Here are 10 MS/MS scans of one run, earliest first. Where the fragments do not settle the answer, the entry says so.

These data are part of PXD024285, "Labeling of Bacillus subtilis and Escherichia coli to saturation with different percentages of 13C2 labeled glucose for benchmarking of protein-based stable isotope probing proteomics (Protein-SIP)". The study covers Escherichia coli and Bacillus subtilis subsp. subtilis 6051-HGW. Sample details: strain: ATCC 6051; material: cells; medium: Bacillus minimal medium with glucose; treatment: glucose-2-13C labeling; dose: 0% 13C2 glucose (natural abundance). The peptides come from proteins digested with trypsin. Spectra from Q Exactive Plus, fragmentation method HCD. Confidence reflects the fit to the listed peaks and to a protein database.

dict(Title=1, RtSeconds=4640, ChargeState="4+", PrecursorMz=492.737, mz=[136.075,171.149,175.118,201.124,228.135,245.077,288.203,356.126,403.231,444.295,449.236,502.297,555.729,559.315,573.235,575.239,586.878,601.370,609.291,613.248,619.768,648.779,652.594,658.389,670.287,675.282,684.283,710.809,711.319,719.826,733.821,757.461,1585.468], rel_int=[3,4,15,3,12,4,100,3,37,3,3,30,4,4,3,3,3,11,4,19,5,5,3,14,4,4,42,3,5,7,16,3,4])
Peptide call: AADELEKDGISAEVVDLR, carrying a calcium ion in place of two protons (+37.947 Da) at an undetermined site 40%
Fragment annotation: 175.12 -> y1; 288.20 -> y2; 403.23 -> y3; 502.30 -> y4; 601.37 -> y5; 609.29 -> y16(3+); 619.77 -> b12(2+); 684.28 -> b13(2+); 733.82 -> b14(2+); 575.24 -> b11-18(2+); 675.28 -> b13-18(2+); 201.12 -> internal IS

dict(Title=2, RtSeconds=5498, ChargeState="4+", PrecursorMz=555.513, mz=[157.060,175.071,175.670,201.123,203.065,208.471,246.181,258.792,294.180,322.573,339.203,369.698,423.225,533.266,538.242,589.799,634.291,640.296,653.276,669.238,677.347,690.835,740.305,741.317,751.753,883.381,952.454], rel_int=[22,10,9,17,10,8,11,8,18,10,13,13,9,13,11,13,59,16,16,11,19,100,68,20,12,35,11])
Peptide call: SDISLDKEELVLVSDDEFK + a calcium ion in place of two protons (+37.947 Da) (site open) 90%
Fragment annotation: 294.18 -> y2; 423.23 -> y3; 538.24 -> y4; 653.28 -> y5; 740.31 -> y6; 952.45 -> y8; 203.07 -> b2; 669.24 -> b6; 634.29 -> b11(2+); 690.84 -> b12(2+); 175.07 -> a2; 201.12 -> internal IS

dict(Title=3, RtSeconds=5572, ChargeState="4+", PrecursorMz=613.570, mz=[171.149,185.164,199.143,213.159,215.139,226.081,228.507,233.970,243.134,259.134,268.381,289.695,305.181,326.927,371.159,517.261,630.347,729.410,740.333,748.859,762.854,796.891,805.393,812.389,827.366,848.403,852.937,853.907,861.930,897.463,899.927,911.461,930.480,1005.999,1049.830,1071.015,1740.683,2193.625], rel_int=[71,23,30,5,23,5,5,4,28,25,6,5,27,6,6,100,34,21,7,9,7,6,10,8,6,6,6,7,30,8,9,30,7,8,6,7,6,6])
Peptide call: VVIELVESEEKTASGIVLPDSAK, carrying a calcium ion in place of two protons (+37.947 Da) at an undetermined site 40%
Fragment annotation: 305.18 -> y3; 517.26 -> y5; 259.13 -> y5(2+); 630.35 -> y6; 729.41 -> y7; 899.93 -> y17(2+); 1006.00 -> y19(2+); 199.14 -> b2; 805.39 -> b15(2+); 861.93 -> b16(2+); 911.46 -> b17(2+); 171.15 -> a2; 185.16 -> internal VI-28; 213.16 -> internal VI; 215.14 -> internal IE-28; 243.13 -> internal IE; 371.16 -> internal PDSA

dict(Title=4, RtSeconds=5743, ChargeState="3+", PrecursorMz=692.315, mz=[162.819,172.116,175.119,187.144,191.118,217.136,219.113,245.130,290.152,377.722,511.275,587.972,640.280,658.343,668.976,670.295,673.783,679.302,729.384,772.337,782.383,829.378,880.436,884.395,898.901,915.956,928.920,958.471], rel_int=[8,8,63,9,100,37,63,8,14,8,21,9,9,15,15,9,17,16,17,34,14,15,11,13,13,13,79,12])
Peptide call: AFAELADVYVNDAFGAAHR plus a calcium ion in place of two protons (+37.947 Da), site not determined 40%
Fragment annotation: 175.12 -> y1; 511.28 -> y5; 658.34 -> y6; 729.38 -> y7; 679.30 -> y12(2+); 772.34 -> y14(2+); 928.92 -> y17(2+); 219.11 -> b2; 290.15 -> b3; 670.30 -> y12-18(2+); 884.40 -> y16-18(2+); 191.12 -> a2

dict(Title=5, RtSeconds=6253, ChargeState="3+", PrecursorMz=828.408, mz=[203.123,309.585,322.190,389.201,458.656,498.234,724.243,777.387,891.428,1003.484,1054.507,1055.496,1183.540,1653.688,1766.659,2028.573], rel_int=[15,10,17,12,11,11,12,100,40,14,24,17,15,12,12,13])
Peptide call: VMTELSNEVIALEYNPTAGEFR 90%
Fragment annotation: 322.19 -> y2; 777.39 -> y7; 389.20 -> y7(2+); 891.43 -> y8; 1054.51 -> y9; 1183.54 -> y10; 1003.48 -> b9; 203.12 -> a2

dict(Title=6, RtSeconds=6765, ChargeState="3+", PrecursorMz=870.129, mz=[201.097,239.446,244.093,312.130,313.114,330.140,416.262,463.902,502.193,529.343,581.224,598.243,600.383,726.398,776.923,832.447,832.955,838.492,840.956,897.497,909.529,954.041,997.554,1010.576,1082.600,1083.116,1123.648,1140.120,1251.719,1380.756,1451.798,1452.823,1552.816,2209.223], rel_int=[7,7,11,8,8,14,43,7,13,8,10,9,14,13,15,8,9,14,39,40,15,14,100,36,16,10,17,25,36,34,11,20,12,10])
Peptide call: NSQDGISLIQTAEGALTATHAILQR 75%
Fragment annotation: 416.26 -> y3; 529.34 -> y4; 600.38 -> y5; 838.49 -> y7; 909.53 -> y8; 1010.58 -> y9; 1123.65 -> y10; 1251.72 -> y12; 1380.76 -> y13; 1451.80 -> y14; 726.40 -> y14(2+); 776.92 -> y15(2+); 840.96 -> y16(2+); 897.50 -> y17(2+); 954.04 -> y18(2+); 997.55 -> y19(2+); 1082.60 -> y21(2+); 1140.12 -> y22(2+); 330.14 -> b3; 502.19 -> b5; 832.45 -> y16-17(2+); 312.13 -> b3-18; 313.11 -> b3-17; 598.24 -> b6-17; 244.09 -> internal QD; 832.96 -> y16-17(2+) M+1

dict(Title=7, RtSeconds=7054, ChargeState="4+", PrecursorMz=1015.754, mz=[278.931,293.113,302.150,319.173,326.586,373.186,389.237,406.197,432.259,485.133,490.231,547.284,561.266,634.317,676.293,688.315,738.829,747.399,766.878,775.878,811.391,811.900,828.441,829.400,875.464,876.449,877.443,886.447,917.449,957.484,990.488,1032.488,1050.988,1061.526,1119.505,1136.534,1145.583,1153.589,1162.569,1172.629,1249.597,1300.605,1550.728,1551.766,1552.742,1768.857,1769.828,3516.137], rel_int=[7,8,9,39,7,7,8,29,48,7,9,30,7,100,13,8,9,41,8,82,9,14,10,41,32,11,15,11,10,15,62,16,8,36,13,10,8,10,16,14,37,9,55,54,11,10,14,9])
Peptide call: GVITEKEAETLEDNQIYELIFAPGFSTADQISDISGR via the M+3 peak 55%; alternatively GVITEKEAETLEDN[Deamidated]QIYELIFAPGFSTADQISDISGR via the M+2 peak 25%; alternatively GVITEKEAETLEDNQ[Deamidated]IYELIFAPGFSTADQISDISGR via the M+2 peak 5%
The 1 Da shift has two readings: isotope or deamidation.
Fragment annotation, assuming the first: 319.17 -> y3; 432.26 -> y4; 547.28 -> y5; 634.32 -> y6; 747.40 -> y7; 875.46 -> y8; 990.49 -> y9; 1061.53 -> y10; 1162.57 -> y11; 1249.60 -> y12; 1550.73 -> y15; 775.88 -> y15(2+); 811.39 -> y16(2+); 1768.86 -> y17; 828.44 -> b8; 957.48 -> b9; 829.40 -> b15(2+); 302.15 -> y3-17; 766.88 -> y15-18(2+); 877.44 -> b16-17(2+); 293.11 -> internal YE; 373.19 -> internal FAPG; 406.20 -> internal IYE; 490.23 -> internal PGFST; 561.27 -> internal PGFSTA

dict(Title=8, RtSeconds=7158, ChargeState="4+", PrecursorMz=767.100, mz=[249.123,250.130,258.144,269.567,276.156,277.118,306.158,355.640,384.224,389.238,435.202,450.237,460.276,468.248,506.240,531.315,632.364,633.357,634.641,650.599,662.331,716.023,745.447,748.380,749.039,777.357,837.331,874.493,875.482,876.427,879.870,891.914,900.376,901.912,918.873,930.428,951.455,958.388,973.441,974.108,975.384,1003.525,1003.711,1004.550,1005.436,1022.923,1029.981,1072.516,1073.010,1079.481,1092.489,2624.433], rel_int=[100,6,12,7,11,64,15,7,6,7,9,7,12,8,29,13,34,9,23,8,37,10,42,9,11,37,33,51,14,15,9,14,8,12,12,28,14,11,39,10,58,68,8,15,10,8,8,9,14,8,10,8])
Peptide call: FEAMNWEVLYVEDGNNIEELTAAIEK with a calcium ion in place of two protons (+37.947 Da) (unlocalised) 40%
Fragment annotation: 276.16 -> y2; 389.24 -> y3; 460.28 -> y4; 531.32 -> y5; 632.36 -> y6; 745.45 -> y7; 874.49 -> y8; 1003.53 -> y9; 891.91 -> y16(2+); 973.44 -> y17(2+); 1029.98 -> y18(2+); 277.12 -> b2; 258.14 -> y2-18; 249.12 -> a2

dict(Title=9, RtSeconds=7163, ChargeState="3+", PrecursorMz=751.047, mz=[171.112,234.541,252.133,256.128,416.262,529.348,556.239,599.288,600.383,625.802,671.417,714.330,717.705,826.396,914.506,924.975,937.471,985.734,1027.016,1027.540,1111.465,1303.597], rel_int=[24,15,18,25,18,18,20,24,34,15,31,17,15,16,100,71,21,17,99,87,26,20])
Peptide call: TPGFSGADLENLLNEAALVAAR and a sodium ion in place of a proton (+21.982 Da), position not fixed by the fragments 40%
Fragment annotation: 416.26 -> y4; 529.35 -> y5; 600.38 -> y6; 671.42 -> y7; 914.51 -> y9; 924.98 -> y18(2+); 1027.02 -> y20(2+); 256.13 -> b3; 1111.47 -> b11; 171.11 -> a2

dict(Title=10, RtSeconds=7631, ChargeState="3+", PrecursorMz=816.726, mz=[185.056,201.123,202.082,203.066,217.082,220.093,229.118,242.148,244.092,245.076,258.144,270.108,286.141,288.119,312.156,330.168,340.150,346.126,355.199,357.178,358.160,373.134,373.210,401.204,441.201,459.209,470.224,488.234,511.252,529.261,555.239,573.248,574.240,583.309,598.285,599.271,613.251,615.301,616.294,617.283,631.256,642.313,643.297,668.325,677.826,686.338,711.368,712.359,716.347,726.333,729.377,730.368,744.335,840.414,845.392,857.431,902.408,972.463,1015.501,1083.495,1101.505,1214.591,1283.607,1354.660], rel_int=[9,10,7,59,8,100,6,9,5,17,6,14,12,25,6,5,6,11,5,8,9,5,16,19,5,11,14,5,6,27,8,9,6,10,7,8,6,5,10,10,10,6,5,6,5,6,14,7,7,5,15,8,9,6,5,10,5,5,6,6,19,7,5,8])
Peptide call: ATDLQSIQDEISALTDEIDGISN 90%
Fragment annotation: 220.09 -> y2; 288.12 -> b3; 401.20 -> b4; 529.26 -> b5; 616.29 -> b6; 729.38 -> b7; 857.43 -> b8; 972.46 -> b9; 1101.51 -> b10; 1214.59 -> b11; 202.08 -> y2-18; 203.07 -> y2-17; 270.11 -> b3-18; 511.25 -> b5-18; 598.29 -> b6-18; 599.27 -> b6-17; 711.37 -> b7-18; 840.41 -> b8-17; 1083.50 -> b10-18; 1283.61 -> b12-18; 1354.66 -> b13-18; 373.21 -> a4; 201.12 -> internal SI; 217.08 -> internal TD; 229.12 -> internal DL; 242.15 -> internal LQ; 244.09 -> internal QD; 245.08 -> internal DE; 258.14 -> internal GIS; 286.14 -> internal IDG; 312.16 -> internal TDL-18; 330.17 -> internal TDL; 340.15 -> internal DEI-18; 346.13 -> internal TDE; 357.18 -> internal DLQ; 358.16 -> internal DEI; 373.13 -> internal QDE; 459.21 -> internal LTDE